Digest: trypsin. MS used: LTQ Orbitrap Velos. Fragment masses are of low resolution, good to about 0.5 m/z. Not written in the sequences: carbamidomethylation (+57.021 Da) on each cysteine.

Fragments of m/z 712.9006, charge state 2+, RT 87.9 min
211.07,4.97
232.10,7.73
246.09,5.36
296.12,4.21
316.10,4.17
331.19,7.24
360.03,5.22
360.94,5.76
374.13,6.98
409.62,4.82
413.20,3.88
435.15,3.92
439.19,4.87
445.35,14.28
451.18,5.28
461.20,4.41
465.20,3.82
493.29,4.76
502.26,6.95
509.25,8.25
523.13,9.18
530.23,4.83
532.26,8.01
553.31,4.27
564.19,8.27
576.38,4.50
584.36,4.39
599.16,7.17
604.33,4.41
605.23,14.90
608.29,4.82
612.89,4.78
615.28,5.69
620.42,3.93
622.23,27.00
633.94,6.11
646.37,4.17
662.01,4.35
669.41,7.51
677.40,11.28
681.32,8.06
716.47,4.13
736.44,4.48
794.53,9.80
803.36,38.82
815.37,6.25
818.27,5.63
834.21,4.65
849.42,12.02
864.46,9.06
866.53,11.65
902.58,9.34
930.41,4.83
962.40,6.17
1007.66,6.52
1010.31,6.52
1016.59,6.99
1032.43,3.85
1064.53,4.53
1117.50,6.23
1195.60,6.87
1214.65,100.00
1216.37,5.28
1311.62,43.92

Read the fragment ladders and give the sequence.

The precursor appears at m/z 712.9006 with charge 2+; its neutral mass is 1423.787 Da.

y ladder (C-terminus first), start = water + proton (19.018):
y? 331.19: +312.17 = a gap consistent with R + R
y? 445.35: +114.16 = N
y? 502.26: +56.91 = G
y? 615.28: +113.02 = L/I
y? 716.47: +101.19 = T
y? 803.36: +86.89 = S
y? 902.58: +99.22 = V
y? 1016.59: +114.01 = N
y? 1117.50: +100.91 = T
y? 1214.65: +97.15 = P
y? 1311.62: +96.97 = P
Subtract the last y ion from the whole peptide (MH+): 113.17 = L/I

The b-ion series, read from the N-terminus, with a start of 1.007 (one proton):
b2 211.07: +210.06 = possibly L/I + P (order not shown)
b? 523.13: +312.06 = a gap consistent with R + R
b? 622.23: +99.10 = V

Putting the steps together: LPPTNVSTLGN<312.17>. This is not a full sequence. Any L could be I.

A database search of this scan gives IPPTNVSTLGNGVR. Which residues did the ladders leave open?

GVR weighs 312.191, for the gap of 312.17.
Its calculated mass is 1423.778 Da, and the precursor gives 1423.787.

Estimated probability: 0.99
Fragment assignments: b(2) = 211.07; y(3) = 331.19; y(4) = 445.35; y(5) = 502.26; y(10)++ = 509.25; b(5) = 523.13; b(6)-H2O = 604.33; b(6)-NH3 = 605.23; y(6) = 615.28; b(6) = 622.23; a(7) = 681.32; y(7) = 716.47; y(8) = 803.36; y(9) = 902.58; b(10)-H2O = 962.40; y(10) = 1016.59; y(11) = 1117.50; y(12) = 1214.65; y(13) = 1311.62